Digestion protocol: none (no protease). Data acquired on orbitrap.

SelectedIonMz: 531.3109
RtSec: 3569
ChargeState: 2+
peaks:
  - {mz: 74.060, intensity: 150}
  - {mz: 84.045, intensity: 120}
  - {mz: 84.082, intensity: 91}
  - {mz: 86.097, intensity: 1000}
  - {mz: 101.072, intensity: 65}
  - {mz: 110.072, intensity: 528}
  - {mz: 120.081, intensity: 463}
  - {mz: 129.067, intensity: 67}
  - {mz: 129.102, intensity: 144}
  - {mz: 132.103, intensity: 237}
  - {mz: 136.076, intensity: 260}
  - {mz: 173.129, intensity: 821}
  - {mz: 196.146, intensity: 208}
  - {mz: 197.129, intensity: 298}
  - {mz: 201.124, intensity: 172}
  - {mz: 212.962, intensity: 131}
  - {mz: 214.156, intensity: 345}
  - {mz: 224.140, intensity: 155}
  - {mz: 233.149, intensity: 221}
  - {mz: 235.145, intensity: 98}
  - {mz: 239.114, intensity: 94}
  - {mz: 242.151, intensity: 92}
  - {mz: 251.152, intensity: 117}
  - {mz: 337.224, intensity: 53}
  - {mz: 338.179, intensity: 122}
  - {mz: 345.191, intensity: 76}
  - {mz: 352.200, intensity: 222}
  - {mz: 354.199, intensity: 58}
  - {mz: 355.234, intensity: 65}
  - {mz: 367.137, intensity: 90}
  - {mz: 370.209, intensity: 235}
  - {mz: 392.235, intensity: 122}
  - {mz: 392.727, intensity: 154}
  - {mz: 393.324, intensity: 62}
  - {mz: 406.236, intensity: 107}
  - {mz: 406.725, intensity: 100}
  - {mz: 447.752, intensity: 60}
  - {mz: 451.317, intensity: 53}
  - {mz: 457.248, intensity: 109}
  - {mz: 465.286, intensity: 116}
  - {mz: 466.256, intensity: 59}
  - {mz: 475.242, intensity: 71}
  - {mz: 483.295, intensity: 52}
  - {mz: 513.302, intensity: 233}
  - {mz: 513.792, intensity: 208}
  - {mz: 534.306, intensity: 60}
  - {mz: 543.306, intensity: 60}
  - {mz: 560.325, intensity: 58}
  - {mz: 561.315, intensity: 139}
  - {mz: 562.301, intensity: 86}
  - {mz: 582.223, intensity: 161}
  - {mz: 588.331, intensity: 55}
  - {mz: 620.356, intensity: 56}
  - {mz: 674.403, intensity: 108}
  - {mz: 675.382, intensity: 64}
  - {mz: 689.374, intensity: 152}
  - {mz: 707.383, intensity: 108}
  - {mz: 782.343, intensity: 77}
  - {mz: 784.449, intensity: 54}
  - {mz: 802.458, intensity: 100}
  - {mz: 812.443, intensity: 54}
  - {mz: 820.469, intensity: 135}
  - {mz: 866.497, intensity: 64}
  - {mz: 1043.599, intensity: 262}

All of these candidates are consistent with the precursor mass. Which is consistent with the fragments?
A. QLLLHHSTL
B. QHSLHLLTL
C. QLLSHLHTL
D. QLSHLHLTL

It is C, QLLSHLHTL. A count of matched b and y ions gives 8 for A, 3 for B, 10 for C and 5 for D.

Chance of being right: 0.99
Identified fragments: immonium T at 74.06, immonium Q-NH3 at 84.05, immonium L/I at 86.10, a1+ at 101.07, immonium H at 110.07, y1+ at 132.10, internal LS-CO at 173.13, internal LS at 201.12, a2+ at 214.16, b2-H2O+ at 224.14, y2+ at 233.15, internal HT at 239.11, b2+ at 242.15, internal HL at 251.15, b3-H2O+ at 337.22, y6-H2O++ at 345.19, y3-H2O+ at 352.20, y6++ at 354.20, b3+ at 355.23, y3+ at 370.21, b7-H2O++ at 406.24, b7-NH3++ at 406.73, b8-NH3++ at 457.25, y4-H2O+ at 465.29, internal SHLH at 475.24, y4+ at 483.30, b5-H2O+ at 561.32, b5-NH3+ at 562.30, y5+ at 620.36, b6-H2O+ at 674.40, b6-NH3+ at 675.38, y6-H2O+ at 689.37, y6+ at 707.38, y7-H2O+ at 802.46, b7-NH3+ at 812.44, y7+ at 820.47